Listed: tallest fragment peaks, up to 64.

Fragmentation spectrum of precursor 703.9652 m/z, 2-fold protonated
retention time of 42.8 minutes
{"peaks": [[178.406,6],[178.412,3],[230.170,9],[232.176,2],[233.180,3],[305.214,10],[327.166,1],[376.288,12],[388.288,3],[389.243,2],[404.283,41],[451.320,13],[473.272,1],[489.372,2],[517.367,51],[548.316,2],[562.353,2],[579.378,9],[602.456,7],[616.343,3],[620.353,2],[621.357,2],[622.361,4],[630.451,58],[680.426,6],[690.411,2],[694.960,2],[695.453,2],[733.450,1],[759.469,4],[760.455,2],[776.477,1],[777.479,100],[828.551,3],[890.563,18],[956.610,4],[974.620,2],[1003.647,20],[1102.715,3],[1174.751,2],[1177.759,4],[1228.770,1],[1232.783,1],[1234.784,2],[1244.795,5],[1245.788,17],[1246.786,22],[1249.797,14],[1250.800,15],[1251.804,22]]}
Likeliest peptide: [TMTpro]-VLLPTQK[TMTpro] (0.99)
PTMs: a TMTpro tag on the N-terminus and a TMTpro tag on K7; Formula: C53[13C]14H117N11[15N]4O16; Share of listed intensity explained: 71%; Cleavages seen: 6 of 6; Protein match: Protein LTV1 homolog (LTV1, Q96GA3); Location: 39-45
Peaks accounted for: 451.320 y1 +K[TMTpro], 579.378 y2 +Q, 680.426 y3 +T, 777.479 y4 +P, 389.243 y4++, 890.563 y5 +L, 1003.647 y6 +L, 404.283 b1 +[TMTpro]-V, 517.367 b2 +L, 630.451 b3 +L, 828.551 b5 +PT, 956.610 b6 +Q, 562.353 y2-NH3, 759.469 y4-H2O, 760.455 y4-NH3, 376.288 a1, 489.372 a2, 602.456 a3, 694.960 parent-H2O++, 695.453 parent-NH3++, 327.166 internal-PTQ, 305.214 intact tag

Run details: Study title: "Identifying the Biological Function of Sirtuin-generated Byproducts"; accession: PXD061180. Origin (species): Homo sapiens. The sample: strain: HCT116; material: cell lysate; extract: soluble fraction after 48-58 °C heat gradient; multiplexed treatments: water control, O-acetyl-ADP-ribose, ADP-ribose, nicotinamide, NAD, AMP (1 mM each). enzyme=trypsin. Spectra were acquired by HCD fragmentation; the instrument was Orbitrap Fusion Lumos.